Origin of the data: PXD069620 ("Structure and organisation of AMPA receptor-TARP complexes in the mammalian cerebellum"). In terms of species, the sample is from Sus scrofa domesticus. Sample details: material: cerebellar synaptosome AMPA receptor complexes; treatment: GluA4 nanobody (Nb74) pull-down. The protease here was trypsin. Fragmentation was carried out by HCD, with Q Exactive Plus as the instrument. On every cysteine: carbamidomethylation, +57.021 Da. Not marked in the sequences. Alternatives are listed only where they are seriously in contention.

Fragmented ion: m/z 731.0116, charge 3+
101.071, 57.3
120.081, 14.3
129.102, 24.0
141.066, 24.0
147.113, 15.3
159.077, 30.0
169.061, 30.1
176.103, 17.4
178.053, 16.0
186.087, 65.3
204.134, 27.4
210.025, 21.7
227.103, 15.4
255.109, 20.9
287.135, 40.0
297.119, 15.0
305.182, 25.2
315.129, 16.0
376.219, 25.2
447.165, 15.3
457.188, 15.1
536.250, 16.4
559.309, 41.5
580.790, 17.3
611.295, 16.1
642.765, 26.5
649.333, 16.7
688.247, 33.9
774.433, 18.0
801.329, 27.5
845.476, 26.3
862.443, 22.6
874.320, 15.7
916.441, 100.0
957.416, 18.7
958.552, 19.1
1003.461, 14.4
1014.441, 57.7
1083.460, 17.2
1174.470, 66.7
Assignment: ANSSPEETCQELASKPEVSK
Confidence: 90%
Alternatives: none close
Modifications: only the fixed ones
Formula: C89H147N25O37S
Theoretical neutral mass: 2190.0110 Da
Share of listed intensity explained: 44%
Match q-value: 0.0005
Peak identities: imm. Q = 101.071 | y1-H2O = 129.102 | y1 = 147.113 | b2-NH3 = 169.061 | b2 = 186.087 | b3-H2O = 255.109 | y5 = 559.309 | y7 = 774.433 | y8 = 845.476 | y16^2 = 916.441 | y9 = 958.552 | y18^2 = 1003.461 | b19-NH3^2 = 1014.441